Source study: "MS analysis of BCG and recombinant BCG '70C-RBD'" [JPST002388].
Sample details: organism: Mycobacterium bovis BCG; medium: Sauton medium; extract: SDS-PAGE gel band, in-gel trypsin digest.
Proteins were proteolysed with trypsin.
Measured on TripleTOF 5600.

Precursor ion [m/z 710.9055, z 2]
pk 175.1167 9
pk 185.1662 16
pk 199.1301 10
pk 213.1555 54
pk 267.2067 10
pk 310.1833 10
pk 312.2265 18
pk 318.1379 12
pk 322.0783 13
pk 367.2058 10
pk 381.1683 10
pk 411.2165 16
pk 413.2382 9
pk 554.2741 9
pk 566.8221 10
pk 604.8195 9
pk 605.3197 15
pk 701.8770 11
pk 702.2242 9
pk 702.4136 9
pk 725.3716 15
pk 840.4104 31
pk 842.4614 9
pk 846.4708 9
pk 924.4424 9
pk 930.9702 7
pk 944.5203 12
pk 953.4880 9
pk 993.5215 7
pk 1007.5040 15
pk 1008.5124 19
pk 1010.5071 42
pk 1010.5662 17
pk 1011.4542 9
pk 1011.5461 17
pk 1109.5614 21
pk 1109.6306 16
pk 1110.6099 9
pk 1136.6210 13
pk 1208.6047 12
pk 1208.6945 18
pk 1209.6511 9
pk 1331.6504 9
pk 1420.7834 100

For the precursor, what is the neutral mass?
1419.796 Da, from (m/z − 1.00728) × 2.

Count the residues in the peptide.
A total of 13 residues.

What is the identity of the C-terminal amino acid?
Lysine [K].

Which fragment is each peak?
mz,ion
185.1662,a2
213.1555,b2
312.2265,b3
411.2165,y3
604.8195,y11^2
725.3716,y6
840.4104,y7
953.4880,y8
1010.5071,y9
1010.5662,b10
1109.5614,y10
1420.7834,precursor

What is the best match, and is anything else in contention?
LVVVGLDNTVTYK
How sure: almost certain, 99%
Not ruled out: none found

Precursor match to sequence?
The m/z calculates to 710.9059, so the error is -0.6 ppm.